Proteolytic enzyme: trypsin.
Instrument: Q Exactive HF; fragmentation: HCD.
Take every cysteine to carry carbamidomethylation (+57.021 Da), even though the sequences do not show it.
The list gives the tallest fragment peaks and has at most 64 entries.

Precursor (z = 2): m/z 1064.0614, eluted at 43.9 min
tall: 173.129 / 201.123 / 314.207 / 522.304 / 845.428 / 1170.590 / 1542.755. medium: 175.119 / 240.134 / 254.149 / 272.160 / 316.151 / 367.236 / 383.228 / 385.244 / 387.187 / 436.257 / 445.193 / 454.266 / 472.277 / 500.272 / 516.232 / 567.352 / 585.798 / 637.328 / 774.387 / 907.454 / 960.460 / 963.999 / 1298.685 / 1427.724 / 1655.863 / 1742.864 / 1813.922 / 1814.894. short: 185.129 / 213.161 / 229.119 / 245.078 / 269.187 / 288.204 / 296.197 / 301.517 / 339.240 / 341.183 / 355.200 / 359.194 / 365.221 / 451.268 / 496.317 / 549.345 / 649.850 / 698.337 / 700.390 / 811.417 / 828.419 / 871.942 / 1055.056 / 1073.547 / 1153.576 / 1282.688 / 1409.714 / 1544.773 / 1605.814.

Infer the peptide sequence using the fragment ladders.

Precursor at m/z 1064.0614 and 2+, hence neutral mass 2126.108 Da.

Reading the y ions from the C-terminus, with water plus a proton (19.018) as the start:
y1 175.119: +156.101 = R
y2 288.204: +113.085 = L/I
y3 451.268: +163.064 = Y
y4 522.304: +71.036 = A
y5 637.328: +115.024 = D
y6 774.387: +137.059 = H
y7 845.428: +71.041 = A
y8 960.460: +115.032 = D
y9 1073.547: +113.087 = L/I
y10 1170.590: +97.043 = P
y11 1298.685: +128.095 = K
y12 1427.724: +129.039 = E
y13 1542.755: +115.031 = D
y15 1742.864: +200.109 = perhaps L/I + S, or T + V (order unknown)
From the last y ion up to MH+: 384.25 = a gap, left open

b series read N-terminus first; origin at a proton (1.007):
b2 201.123: +200.116 = perhaps L/I + S, or T + V (order unknown)
b3 314.207: +113.084 = L/I
b4 385.244: +71.037 = A
b5 472.277: +87.033 = S
b7 700.390: +228.113 = perhaps D + L/I, or E + V, or M + P (order unknown)
b? 1282.688: +582.298 = a gap, left open
b? 1605.814: +323.126 = perhaps H + W (order unknown)

Between the cleavages of b 472.277 and y 1542.755, by the precursor mass: 113.09 = L/I

The steps fix <gap 200.116>LASLDEKPLDAHDAYLR, where a mass stands for residues that they leave open. Any L could be I.

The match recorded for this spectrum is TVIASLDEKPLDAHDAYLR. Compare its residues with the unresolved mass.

200.116 Da is TV, whose residues add up to 200.116.
Peptide mass: 2126.101 Da (calculated).

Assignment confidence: almost certain, 99%
Annotated peaks:
  173.129 a2
  175.119 y1
  185.129 internal-IA
  201.123 b2
  213.161 internal-VI
  229.119 internal-LD
  245.078 internal-DE
  254.149 internal-IAS-H2O
  272.160 internal-IAS
  288.204 y2
  296.197 b3-H2O
  314.207 b3
  316.151 internal-SLD
  339.240 internal-KPL
  355.200 internal-EKP
  367.236 b4-H2O
  385.244 b4
  387.187 internal-ASLD
  445.193 internal-SLDE
  451.268 y3
  454.266 b5-H2O
  472.277 b5
  522.304 y4
  567.352 b6-H2O
  585.798 y10++
  637.328 y5
  649.850 y11++
  700.390 b7
  774.387 y6
  811.417 b8-H2O
  828.419 y14++
  845.428 y7
  871.942 y15++
  907.454 y16++
  960.460 y8
  963.999 y17++
  1055.056 precursor-H2O++
  1073.547 y9
  1153.576 y10-NH3
  1170.590 y10
  1282.688 b12
  1298.685 y11
  1409.714 y12-H2O
  1427.724 y12
  1542.755 y13
  1605.814 b15
  1655.863 y14
  1742.864 y15
  1813.922 y16